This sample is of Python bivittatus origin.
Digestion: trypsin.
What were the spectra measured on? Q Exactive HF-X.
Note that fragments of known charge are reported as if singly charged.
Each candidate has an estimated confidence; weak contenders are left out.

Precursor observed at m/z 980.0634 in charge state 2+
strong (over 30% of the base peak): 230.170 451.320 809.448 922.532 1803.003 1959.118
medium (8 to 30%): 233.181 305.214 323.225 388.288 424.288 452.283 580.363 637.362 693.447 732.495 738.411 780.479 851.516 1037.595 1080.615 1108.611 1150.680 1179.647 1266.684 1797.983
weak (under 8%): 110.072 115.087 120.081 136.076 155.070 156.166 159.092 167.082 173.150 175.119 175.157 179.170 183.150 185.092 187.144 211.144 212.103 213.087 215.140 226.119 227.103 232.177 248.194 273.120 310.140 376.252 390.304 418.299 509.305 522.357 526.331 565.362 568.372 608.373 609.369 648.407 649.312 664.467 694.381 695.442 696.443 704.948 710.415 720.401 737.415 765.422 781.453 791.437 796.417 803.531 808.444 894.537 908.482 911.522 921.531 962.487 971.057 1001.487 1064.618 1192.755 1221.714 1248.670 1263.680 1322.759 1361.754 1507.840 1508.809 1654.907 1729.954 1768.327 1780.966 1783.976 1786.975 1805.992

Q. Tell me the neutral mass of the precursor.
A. 1958.112 Da, obtained as 2 × (m/z − 1.00728).

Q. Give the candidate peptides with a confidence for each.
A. (tmtpro)-FGQTALWASLEK(tmtpro) (prob. 99%)

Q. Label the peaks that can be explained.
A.
1959.118	prec
922.532	b6
451.320	y1
809.448	b5
851.516	y5
305.214	whole tag
452.283	b1
780.479	y4
1179.647	b8
1108.611	b7
1037.595	y6
738.411	b4
580.363	y2
637.362	b3
1150.680	y7
693.447	y3
424.288	a1
1266.684	b9
1080.615	a7
1508.809	b11
1221.714	y8
1322.759	y9
120.081	imm(F)
509.305	b2
971.057	prec-H2O++
1248.670	b9-H2O
1507.840	y11
791.437	b5-H2O
894.537	a6
781.453	a5
159.092	imm(W)
1361.754	b10-H2O
609.369	a3
720.401	b4-H2O
710.415	a4

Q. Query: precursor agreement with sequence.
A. Theoretical m/z 980.0634; mass error 0.0 ppm.

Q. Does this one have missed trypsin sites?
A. Missed cleavages: none.